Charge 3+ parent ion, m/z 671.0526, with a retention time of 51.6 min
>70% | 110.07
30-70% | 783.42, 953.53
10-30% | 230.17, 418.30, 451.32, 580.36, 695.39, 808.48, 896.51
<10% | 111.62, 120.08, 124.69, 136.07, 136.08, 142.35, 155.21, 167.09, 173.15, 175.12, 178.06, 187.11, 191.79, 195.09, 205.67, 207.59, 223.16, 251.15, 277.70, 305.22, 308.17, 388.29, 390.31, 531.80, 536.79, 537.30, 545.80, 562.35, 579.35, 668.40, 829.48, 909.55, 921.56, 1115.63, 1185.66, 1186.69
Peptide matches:
- (+304.21)-LYSDIGHLLDEK(+304.21) (confident, 99%)
Modified residues: a TMTpro tag on the N-terminus and a TMTpro tag on K12
Formula: C79[13C]14H149N17[15N]4O27
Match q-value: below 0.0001
Source protein: Sestrin-3 (Sesn3, Q9CYP7)
Protein's organism: Mus musculus
Neutral mass: 2010.136 Da
Ions assigned: y1+ 451.32, y2+ 580.36, y3+ 695.39, y4+ 808.48, y5+ 921.56, y7+ 1115.63, b1+ 418.30, b3+ 668.40, b4+ 783.42, b5+ 896.51, b6+ 953.53, b7++ 545.80, y2-H2O+ 562.35, b7-H2O++ 536.79, b8-H2O+ 1185.66, a1+ 390.31, internal GH-CO 167.09, internal GH 195.09, internal HL-CO 223.16, internal HL 251.15, internal IGH 308.17, immonium H 110.07, immonium Y 136.08, tag ion 305.22

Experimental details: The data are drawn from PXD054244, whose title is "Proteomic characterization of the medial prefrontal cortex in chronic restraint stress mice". Derived from Mus musculus. The sample: material: medial prefrontal cortex. Enzyme: trypsin. The mass spectrometer used for acquisition was Orbitrap Fusion Lumos.